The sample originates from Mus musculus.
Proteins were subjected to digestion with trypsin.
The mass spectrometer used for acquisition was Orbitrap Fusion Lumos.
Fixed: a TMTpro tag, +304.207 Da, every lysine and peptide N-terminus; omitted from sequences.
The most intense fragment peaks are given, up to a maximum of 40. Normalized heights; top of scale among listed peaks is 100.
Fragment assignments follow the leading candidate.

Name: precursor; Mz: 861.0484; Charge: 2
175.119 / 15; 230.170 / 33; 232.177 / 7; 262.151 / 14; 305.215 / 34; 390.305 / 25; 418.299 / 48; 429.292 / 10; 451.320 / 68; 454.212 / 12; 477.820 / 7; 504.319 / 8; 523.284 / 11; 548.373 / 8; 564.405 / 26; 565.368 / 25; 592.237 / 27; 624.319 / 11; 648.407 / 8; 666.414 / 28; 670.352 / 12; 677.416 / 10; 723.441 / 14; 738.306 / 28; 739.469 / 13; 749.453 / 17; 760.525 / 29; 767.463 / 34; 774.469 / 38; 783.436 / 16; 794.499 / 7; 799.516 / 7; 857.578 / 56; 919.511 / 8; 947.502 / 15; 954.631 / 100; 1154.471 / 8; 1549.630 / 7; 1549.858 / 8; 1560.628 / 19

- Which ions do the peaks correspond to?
  305.215 tag ion
390.305 a1
418.299 b1
429.292 y5 2+
451.320 y1
477.820 y6 2+
504.319 internal PPPVI
564.405 y2
565.368 b2
648.407 b3-H2O
666.414 b3
739.469 a4
749.453 b4-H2O
760.525 y4
767.463 b4
857.578 y5
954.631 y6

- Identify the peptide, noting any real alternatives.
  LFTTPPPVIK - firm, 99%